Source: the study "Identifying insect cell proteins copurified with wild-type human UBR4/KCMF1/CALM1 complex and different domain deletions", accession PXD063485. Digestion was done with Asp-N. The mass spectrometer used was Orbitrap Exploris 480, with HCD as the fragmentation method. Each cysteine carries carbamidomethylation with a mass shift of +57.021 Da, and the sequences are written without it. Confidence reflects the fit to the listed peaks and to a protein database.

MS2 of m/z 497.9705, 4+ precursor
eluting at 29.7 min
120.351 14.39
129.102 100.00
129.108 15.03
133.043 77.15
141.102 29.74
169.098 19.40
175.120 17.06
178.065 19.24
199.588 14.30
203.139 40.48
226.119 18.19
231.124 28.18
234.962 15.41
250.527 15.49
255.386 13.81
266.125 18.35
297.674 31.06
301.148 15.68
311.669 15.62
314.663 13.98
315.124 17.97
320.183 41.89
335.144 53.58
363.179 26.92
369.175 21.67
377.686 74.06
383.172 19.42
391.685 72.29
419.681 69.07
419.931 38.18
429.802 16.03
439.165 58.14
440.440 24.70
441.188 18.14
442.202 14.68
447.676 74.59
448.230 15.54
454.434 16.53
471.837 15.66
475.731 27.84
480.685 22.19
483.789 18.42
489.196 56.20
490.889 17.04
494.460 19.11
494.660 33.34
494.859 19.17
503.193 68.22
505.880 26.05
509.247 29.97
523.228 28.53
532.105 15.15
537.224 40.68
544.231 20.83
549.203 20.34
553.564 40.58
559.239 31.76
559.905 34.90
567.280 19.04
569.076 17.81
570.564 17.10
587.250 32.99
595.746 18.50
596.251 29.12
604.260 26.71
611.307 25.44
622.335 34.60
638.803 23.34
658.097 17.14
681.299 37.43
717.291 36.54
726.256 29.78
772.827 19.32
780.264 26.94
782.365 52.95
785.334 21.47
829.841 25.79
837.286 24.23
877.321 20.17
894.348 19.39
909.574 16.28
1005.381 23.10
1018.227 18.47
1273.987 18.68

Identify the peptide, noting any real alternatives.
  DKHQLCPAGCGHHCQLA (99%)

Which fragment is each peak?
y2 203.139; y11++ 604.260; b4 509.247; b5 622.335; b5++ 311.669; b6 782.365; b6++ 391.685; b8++ 475.731; b12++ 681.299; b14++ 829.841; b14+++ 553.564; b15+++ 596.251; y11-NH3++ 595.746; b2-H2O 226.119; b3-H2O 363.179; immonium C(cam) 133.043

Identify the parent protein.
GATOR2 complex protein WDR24 (LOC113502209, A0A7E5WFI7), residues 819 to 835.

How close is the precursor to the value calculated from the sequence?
The mass error is -1.7 ppm, as the calculated m/z is 497.9714.

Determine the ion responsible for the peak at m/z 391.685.
That peak, m/z 391.685, is b6++: the first 6 residues (DKHQLC), charge 2+.